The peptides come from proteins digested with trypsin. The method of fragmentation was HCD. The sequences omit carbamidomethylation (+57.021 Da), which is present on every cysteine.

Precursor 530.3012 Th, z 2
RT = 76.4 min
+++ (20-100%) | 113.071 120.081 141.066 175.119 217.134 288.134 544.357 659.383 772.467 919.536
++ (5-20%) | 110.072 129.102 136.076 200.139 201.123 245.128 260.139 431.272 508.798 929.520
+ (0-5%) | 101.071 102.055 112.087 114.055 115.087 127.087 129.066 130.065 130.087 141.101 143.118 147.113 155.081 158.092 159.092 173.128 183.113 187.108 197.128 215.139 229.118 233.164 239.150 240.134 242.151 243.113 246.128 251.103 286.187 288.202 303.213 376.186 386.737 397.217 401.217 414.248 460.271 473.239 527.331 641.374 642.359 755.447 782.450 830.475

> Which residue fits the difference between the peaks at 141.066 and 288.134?
The gap amounts to 147.068; the matching residue is phenylalanine (F) at residue mass 147.068.

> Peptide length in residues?
The peptide has 8 residues.

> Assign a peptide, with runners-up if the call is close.
[Carbamyl]-PFLDIQKR
Conf.: secure

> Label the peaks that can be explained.
141.066 is b1, 113.071 is a1, 659.383 is y5, 772.467 is y6, 544.357 is y4, 175.119 is y1, 288.134 is b2, 919.536 is y7, 120.081 is imm(F), 260.139 is a2, 431.272 is y3, 201.123 is LD-28 internal, 101.071 is imm(Q), 286.187 is y2-17, 642.359 is y5-17, 303.213 is y2, 386.737 is y6^2+, 460.271 is y7^2+, 641.374 is y5-18, 158.092 is y1-17, 112.087 is imm(R-17), 229.118 is LD internal, 755.447 is y6-17, 242.151 is IQ internal, 376.186 is FLD internal, 527.331 is y4-17, 401.217 is b3, 414.248 is y3-17

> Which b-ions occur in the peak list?
b1, b2 and b3.

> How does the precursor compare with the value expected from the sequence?
The calculated m/z comes out at 530.3009, for an error of +0.5 ppm.